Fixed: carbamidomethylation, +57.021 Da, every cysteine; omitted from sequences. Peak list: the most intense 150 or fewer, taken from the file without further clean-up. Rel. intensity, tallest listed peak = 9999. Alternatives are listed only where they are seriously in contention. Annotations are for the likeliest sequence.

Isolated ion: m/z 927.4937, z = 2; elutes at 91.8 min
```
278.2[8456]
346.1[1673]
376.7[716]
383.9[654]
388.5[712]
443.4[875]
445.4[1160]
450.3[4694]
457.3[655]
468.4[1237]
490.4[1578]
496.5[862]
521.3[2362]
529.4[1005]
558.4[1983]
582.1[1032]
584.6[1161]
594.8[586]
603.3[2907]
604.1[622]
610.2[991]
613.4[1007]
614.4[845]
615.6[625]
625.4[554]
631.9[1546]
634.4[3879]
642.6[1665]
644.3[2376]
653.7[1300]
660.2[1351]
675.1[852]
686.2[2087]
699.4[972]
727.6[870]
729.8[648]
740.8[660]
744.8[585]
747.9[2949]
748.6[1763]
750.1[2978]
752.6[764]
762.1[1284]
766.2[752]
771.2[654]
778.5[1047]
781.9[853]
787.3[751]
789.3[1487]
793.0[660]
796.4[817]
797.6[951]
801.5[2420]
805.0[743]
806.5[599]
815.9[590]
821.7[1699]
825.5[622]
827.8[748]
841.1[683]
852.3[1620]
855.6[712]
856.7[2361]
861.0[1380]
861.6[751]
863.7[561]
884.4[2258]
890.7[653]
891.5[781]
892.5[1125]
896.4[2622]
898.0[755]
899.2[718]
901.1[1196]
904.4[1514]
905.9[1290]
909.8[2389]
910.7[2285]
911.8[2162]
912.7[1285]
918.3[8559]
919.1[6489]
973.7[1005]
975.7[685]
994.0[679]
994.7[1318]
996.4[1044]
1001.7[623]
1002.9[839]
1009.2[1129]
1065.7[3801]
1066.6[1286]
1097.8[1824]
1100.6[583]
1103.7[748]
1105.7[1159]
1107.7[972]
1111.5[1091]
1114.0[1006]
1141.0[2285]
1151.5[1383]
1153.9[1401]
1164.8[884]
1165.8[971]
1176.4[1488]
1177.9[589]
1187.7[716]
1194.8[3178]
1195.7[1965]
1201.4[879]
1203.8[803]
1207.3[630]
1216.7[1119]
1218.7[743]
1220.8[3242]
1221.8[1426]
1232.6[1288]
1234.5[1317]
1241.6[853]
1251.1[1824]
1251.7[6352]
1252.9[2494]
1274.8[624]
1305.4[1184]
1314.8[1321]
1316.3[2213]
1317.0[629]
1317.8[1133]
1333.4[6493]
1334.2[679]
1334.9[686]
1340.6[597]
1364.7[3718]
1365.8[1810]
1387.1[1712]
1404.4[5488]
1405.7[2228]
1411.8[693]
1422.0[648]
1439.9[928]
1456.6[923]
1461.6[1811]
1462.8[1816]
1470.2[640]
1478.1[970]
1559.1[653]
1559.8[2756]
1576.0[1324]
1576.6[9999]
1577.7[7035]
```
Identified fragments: 278.2 is y2 +PR[+6.0201]; 450.3 is y4 +GD; 521.3 is y5 +A; 634.4 is y6 +I; 861.6 is y8 +NL; 1065.7 is y10 +FG; 1194.8 is y11 +E; 1251.7 is y12 +G; 1364.7 is y13 +L; 490.4 is b5; 603.3 is b6 +L; 660.2 is b7 +G; 789.3 is b8 +E; 1107.7 is b11 +FGN; 1220.8 is b12 +L; 1461.6 is b15 +IAG; 1576.6 is b16 +D; 1559.8 is b16-17; 1066.6 is y10 13C; 1195.7 is y11 13C; 1221.8 is b12 13C; 1252.9 is y12 13C; 1365.8 is y13 13C; 1577.7 is b16 13C
Possible peptides:
1) VGGYILGEFGNLIAGDPR[+6.0201] 99%
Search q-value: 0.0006
Neutral mass: 1852.973 Da
Order not shown by the fragments: V1-I5, F9-G10, P17-R18

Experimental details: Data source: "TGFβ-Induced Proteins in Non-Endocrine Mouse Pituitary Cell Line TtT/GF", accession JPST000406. Source organism: Mus musculus. Sample details: strain: TtT/GF; material: cultured cells; silac mix: vehicle (light) and SB431542 TGFβ receptor I inhibitor (heavy); fraction: fraction 3. The enzyme used for digestion was trypsin. MS instrument: LTQ Orbitrap. Fragments were measured at unit resolution, so match them within 0.5 m/z.